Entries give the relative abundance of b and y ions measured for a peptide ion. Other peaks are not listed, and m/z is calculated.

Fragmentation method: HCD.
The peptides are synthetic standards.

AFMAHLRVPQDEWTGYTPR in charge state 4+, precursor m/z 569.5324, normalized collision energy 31
593.3042;100 y5
698.3455;58 b12^2+
536.2827;32 y4
694.3519;32 y6
633.8242;30 b11^2+
373.2194;29 y3
272.1717;19 y2
926.5029;16 b8
219.1128;14 b2
576.3108;10 b10^2+
175.1190;8 y1
350.1533;8 b3
558.2493;8 b5
791.3852;8 b13^2+
671.3334;6 b6
827.4345;6 b7
870.4197;4 b15^2+
1395.6838;4 b12
347.6796;3 y6^2+
414.2209;3 b7^2+
463.7551;3 b8^2+
841.9090;3 b14^2+
880.4312;3 y7
268.6450;2 y4^2+
421.1904;2 b4

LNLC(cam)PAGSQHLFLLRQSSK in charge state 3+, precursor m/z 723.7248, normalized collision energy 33
834.9626;100 y15^2+
228.1343;42 b2
914.9780;28 y16^2+
341.2183;17 b3
978.5731;16 y8
786.4363;10 y14^2+
750.9177;9 y13^2+
971.5200;9 y17^2+
1228.7161;8 y10
1091.6571;7 y9
718.4206;6 y6
147.1128;5 y1
831.5047;5 y7
161.0921;4 y3^2+
605.3365;4 y5
501.2490;3 b4
722.4070;3 y12^2+
1028.5415;3 y18^2+
1668.9180;3 y15
234.1448;2 y2
449.2354;2 y4
614.8617;2 y10^2+
1356.7747;2 y11
1500.8281;1 y13

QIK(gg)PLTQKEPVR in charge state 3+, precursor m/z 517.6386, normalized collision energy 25
534.3140;100 y9^2+
655.3830;48 y10^2+
500.2827;34 y4
371.2401;21 y3
628.3777;21 y5
429.2456;11 y7^2+
175.1190;9 y1
756.4363;9 y6
314.6925;6 y5^2+
711.9250;6 y11^2+
484.2878;5 b3
242.1499;4 b2
378.7218;4 y6^2+
485.7876;3 y8^2+
857.4839;3 y7
1067.6207;2 y9

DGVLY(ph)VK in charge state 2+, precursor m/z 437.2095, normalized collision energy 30
602.2949;100 y4
489.2109;46 y3
246.1812;20 y2
147.1128;14 y1
173.0557;12 b2
272.1241;11 b3
701.3633;10 y5
301.6511;4 y4^2+
758.3848;3 y6

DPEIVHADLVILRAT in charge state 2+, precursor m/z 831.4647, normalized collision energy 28
773.9512;100 y14^2+
1108.6473;34 y10
342.1296;30 b3
455.2137;22 b4
971.5884;22 y9
1207.7157;19 y11
554.8273;15 y10^2+
554.2820;13 b5
900.5513;11 y8
660.9036;9 y12^2+
785.5244;9 y7
604.3615;8 y11^2+
691.3409;8 b6
573.3719;7 y5
762.3781;6 b7
672.4403;5 y6
725.4248;5 y13^2+
736.4170;5 b13^2+
771.9355;5 b14^2+
347.2037;4 y3
460.2878;4 y4
213.0870;3 b2
877.4050;3 b8
1089.5575;3 b10
1320.7998;3 y12
990.4891;2 b9
1202.6416;2 b11

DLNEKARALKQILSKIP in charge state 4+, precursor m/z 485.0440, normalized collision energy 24
608.0352;100 b16^3+
570.3405;64 b15^3+
116.0706;58 y1
532.3383;13 y14^3+
460.9368;12 b12^3+
444.2816;10 y4
855.0253;9 y15^2+
557.3657;8 y5
798.0038;8 y14^2+
229.1183;7 b2
498.6315;7 b13^3+
229.1547;5 y2
634.3595;5 b11^2+
747.4435;5 b13^2+
690.9016;4 b12^2+
790.9596;4 b14^2+
798.5084;3 y7
446.6258;1 y12^3+